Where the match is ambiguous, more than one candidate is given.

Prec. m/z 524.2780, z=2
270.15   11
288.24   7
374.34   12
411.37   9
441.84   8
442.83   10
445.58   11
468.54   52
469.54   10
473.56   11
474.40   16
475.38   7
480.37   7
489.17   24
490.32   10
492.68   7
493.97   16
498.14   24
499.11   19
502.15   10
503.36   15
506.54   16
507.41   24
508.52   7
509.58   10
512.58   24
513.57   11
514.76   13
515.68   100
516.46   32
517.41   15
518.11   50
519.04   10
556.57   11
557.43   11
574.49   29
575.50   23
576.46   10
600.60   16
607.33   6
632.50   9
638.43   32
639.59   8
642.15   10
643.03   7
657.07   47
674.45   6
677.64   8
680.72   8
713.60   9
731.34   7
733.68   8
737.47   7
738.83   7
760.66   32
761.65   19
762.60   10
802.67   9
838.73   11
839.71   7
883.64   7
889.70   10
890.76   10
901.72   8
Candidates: {"ASEWTVQVK": "99%"}
Monoisotopic mass: 1046.5397 Da
Mass error: +1.7 ppm
Bond coverage: 8 of 8
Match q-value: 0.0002
Observed mass: 1046.541 Da
Assigned peaks: 270.15 b3-H2O | 288.24 b3 | 374.34 y3 | 445.58 y7²⁺ | 473.56 y4 | 474.40 b4 | 489.17 y8²⁺ | 515.68 precursor-H2O²⁺ | 556.57 y5-H2O | 557.43 b5-H2O or y5-NH3 | 574.49 y5 | 674.45 b6 | 760.66 y6 | 761.65 y6+i | 802.67 b7 | 883.64 b8-H2O | 889.70 y7 | 901.72 b8

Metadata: Sampled organism(s): Selaginella moellendorffii. Sample details: run type: fraction series; material: green tissue; extract: native protein extract, size exclusion chromatography; fraction: SEC fraction 12. Digestion: trypsin. The experiment used Orbitrap Fusion Lumos as its mass spectrometer. Low-resolution MS/MS; allow 0.5 m/z on fragment masses.